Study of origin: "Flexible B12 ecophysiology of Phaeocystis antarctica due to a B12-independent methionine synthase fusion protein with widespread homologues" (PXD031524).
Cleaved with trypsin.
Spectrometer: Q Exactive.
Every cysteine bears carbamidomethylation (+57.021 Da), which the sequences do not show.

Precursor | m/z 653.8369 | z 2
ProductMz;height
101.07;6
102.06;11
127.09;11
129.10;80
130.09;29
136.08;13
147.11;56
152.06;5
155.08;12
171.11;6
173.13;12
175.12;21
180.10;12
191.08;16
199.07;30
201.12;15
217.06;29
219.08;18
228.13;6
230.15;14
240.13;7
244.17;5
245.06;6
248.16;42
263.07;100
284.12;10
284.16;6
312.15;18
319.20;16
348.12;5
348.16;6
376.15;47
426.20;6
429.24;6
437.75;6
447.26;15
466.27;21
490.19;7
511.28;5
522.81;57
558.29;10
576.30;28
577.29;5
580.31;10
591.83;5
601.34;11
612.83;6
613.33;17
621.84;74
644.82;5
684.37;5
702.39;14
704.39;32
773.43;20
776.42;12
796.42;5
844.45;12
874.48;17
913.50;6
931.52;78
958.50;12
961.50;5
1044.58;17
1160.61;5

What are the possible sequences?
1. M(+15.99)DLGGLKEQATK (99%)

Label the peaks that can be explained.
immonium Q	101.07
immonium E	102.06
y1-H2O	129.10
y1-NH3	130.09
y1	147.11
internal LG	171.11
b2-CH4SO	199.07
internal LGG	228.13
y2-H2O	230.15
b2-H2O	245.06
y2	248.16
b2	263.07
b3-CH4SO	312.15
y3	319.20
a3	348.16
b3	376.15
b5-CH4SO	426.20
y4-H2O	429.24
y8^2	437.75
y4	447.26
y9^2	466.27
b5	490.19
y10^2	522.81
y5-H2O	558.29
y5	576.30
y11^2	580.31
prec-CH4SO^2	621.84
prec-H2O^2	644.82
y6	704.39
b8-CH4SO	796.42
y9-H2O	913.50
y9	931.52